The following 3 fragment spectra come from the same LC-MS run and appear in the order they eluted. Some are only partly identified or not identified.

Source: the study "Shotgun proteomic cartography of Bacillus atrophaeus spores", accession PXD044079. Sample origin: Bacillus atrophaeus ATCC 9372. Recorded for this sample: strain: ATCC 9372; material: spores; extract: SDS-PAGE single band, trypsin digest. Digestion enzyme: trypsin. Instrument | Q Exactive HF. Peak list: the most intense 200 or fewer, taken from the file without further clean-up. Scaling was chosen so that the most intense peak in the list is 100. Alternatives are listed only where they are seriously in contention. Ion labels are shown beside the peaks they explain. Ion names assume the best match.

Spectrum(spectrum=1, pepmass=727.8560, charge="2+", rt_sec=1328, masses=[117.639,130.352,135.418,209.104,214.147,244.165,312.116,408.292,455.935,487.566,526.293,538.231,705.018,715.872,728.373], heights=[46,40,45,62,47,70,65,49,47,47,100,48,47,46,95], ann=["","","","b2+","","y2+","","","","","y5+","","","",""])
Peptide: HAM(+15.99)GTSTNIPANPK
Conf.: weak, 60%

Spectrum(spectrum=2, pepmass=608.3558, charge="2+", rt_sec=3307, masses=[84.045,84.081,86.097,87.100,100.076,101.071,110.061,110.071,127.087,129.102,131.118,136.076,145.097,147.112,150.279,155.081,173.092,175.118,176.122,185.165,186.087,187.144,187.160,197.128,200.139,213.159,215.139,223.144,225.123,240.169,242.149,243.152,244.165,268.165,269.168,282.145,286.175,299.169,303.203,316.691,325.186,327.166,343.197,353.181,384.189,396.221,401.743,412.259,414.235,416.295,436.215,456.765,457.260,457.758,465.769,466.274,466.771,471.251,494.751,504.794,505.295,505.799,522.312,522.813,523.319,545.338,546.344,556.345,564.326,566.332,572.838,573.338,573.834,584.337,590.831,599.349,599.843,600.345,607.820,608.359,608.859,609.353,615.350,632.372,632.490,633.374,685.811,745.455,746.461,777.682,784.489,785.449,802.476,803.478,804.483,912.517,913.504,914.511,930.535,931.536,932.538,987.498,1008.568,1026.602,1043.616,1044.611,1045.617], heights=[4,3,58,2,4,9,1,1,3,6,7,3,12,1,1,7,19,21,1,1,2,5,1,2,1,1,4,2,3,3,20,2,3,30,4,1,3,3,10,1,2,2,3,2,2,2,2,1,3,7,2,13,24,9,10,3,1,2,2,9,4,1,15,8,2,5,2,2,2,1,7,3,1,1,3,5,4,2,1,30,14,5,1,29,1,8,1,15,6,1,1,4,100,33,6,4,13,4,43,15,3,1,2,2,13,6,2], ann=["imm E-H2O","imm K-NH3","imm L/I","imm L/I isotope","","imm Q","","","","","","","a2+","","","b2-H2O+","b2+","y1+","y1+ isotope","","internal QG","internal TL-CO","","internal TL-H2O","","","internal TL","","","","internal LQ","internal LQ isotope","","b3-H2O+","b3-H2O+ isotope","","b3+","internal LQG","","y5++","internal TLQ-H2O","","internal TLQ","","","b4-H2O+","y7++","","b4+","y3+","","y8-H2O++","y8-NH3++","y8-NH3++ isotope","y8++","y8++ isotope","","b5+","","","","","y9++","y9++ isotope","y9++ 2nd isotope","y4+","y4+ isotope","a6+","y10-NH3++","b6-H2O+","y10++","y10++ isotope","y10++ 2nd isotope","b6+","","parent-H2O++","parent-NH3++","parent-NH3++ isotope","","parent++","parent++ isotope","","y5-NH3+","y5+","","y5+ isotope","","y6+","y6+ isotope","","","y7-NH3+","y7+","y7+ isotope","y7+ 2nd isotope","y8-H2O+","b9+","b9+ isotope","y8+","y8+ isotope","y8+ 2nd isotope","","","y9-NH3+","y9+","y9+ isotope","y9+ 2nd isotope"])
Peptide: ATLQGLSELKR
Conf.: very strong, 99%
Precursor mass error: -1.0 ppm; Intensity explained: 88%; Source protein: Small ribosomal subunit protein uS5 (rpsE, A0ABM5M3T8); Species: Bacillus atrophaeus

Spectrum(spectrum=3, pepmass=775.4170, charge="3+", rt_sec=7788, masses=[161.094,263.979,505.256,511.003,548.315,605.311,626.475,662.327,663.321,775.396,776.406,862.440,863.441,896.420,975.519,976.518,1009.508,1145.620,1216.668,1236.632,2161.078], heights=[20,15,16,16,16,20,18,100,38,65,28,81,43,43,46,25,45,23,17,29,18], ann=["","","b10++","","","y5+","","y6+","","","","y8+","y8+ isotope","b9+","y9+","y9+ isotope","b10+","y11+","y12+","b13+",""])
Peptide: ISGHMLEGALVAGLLSIGAEVMR
Conf.: strong, 90%
Precursor mass error: -4.3 ppm; Intensity explained: 68%; Source protein: Phosphoglucosamine mutase (glmM, A0ABN3ZIP0); Species: Bacillus atrophaeus